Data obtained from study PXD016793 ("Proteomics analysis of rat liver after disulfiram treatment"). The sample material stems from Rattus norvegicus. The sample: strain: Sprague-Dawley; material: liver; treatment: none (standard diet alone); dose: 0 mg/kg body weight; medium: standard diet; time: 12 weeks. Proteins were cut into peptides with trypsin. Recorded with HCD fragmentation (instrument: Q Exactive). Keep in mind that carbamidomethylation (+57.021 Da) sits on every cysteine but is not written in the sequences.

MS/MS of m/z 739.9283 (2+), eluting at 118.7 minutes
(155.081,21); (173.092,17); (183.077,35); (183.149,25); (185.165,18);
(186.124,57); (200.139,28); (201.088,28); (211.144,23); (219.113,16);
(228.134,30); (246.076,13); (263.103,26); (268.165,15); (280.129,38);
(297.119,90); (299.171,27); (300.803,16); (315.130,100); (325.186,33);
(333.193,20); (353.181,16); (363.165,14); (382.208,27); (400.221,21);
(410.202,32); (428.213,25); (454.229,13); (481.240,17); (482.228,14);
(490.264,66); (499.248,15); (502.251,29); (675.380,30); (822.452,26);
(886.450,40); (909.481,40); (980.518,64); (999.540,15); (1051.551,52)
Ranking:
  VLGPLIGVQ[Deamidated]VPEEK (prob. 55%)
Neutral mass: 1477.842 Da
Peak assignments: y8 (886.450); y4 (502.251); a2 (185.165); y9 (999.540)